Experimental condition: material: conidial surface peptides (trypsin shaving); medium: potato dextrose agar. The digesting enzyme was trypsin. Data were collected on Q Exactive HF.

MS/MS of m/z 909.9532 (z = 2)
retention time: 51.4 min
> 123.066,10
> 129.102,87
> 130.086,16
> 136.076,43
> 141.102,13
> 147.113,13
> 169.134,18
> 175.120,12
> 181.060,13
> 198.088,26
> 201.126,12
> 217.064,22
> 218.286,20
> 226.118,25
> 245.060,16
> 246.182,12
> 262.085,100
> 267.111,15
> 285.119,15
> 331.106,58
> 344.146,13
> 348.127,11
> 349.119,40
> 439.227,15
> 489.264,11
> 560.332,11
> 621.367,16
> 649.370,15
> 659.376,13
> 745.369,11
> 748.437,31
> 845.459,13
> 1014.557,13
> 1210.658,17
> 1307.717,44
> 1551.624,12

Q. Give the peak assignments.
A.
147.11: y1
246.18: y2
489.26: y4
659.38: y6
1014.56: y9
1210.66: y11
1307.72: y12
262.09: b2
349.12: b3
129.10: y1-18
130.09: y1-17
198.09: b2-64
245.06: b2-17
285.12: b3-64
331.11: b3-18
439.23: int PVNQ
649.37: int PPVNQL
136.08: imm Y

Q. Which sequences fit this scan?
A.
1) M[Oxidation]NSYPPVNQLVAENVK (confidence 0.99)

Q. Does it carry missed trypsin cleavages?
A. None were missed.